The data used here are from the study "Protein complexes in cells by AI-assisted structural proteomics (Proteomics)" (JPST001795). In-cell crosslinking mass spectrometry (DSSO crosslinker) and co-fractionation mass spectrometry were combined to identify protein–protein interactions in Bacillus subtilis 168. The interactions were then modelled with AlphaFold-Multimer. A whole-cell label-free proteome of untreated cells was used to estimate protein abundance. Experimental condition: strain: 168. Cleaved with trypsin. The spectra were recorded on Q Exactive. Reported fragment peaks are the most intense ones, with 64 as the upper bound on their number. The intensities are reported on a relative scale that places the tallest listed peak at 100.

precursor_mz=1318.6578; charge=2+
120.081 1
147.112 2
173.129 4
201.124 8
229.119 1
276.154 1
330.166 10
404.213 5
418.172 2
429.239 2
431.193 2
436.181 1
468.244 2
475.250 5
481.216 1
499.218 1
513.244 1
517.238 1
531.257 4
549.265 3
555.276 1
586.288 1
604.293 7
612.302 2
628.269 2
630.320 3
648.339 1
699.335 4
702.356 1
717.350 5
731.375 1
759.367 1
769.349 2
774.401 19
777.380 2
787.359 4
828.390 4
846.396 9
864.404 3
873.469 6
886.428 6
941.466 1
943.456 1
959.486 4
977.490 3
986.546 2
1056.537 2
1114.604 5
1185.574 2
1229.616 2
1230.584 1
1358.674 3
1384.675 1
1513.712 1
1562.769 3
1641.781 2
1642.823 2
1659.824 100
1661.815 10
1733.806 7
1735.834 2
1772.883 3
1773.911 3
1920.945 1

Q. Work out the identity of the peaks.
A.
  147.112 y1
  276.154 y2
  404.213 y4
  475.250 y5
  604.293 y6
  774.401 y8
  873.469 y9
  986.546 y10
  1114.604 y11
  1229.616 y12
  1358.674 y13
  1562.769 y15
  1659.824 y16
  1772.883 y17
  201.124 b2
  330.166 b3
  429.239 b4
  630.320 b7
  717.350 b8
  864.404 b9
  977.490 b10
  586.288 y6-H2O
  1641.781 y16-H2O
  1642.823 y16-NH3
  468.244 b5-H2O
  555.276 b6-H2O
  612.302 b7-H2O
  699.335 b8-H2O
  846.396 b9-H2O
  959.486 b10-H2O
  1056.537 b11-H2O
  173.129 a2
  229.119 internal EV
  431.193 internal PGFE
  120.081 imm. F

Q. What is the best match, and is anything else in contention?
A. SLEVGSGSFIPGFEDQLVGLEAGAEK
Estimated probability: 0.99
Other possibilities: n/a